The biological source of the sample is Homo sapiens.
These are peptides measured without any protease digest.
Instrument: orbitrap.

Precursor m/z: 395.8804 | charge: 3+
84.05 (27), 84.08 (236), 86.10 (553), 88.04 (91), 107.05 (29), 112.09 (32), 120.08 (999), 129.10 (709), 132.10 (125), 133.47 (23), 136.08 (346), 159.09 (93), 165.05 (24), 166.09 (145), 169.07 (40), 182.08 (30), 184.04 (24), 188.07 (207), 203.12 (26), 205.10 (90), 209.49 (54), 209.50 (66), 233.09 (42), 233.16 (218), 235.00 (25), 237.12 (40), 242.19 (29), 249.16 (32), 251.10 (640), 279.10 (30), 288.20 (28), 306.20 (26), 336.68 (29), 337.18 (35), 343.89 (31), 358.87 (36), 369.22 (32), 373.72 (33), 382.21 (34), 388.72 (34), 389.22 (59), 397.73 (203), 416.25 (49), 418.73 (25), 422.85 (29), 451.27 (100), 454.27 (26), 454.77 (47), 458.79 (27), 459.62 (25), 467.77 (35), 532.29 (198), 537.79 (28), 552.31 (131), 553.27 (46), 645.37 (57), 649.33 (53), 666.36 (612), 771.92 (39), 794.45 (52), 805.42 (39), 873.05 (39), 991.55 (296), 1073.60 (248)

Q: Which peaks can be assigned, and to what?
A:
y1 +L 132.10
y2 +R 288.20
y3 +Y 451.27
y4 +T 552.31
y5 +N 666.36
y6 +K 794.45
y6++ 397.73
y7++ +L 454.27
b2 +DY 279.10
y5-NH3 649.33
y6-H2O++ 388.72
y6-NH3++ 389.22
a1 88.04
a2 251.10
imm K-NH3 84.08
imm L/I 86.10
imm R-NH3 112.09
imm Y 136.08

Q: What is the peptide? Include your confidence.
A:
  DYLKNTYRL: 99%

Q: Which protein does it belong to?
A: Dipeptidyl peptidase 4 (DPP4, P27487), residues 47 to 55.

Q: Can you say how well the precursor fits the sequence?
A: Since the calculated m/z is 395.8803, the error works out to +0.3 ppm.

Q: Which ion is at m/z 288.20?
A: m/z 288.20 is y2: the last 2 residues (RL), charge 1+.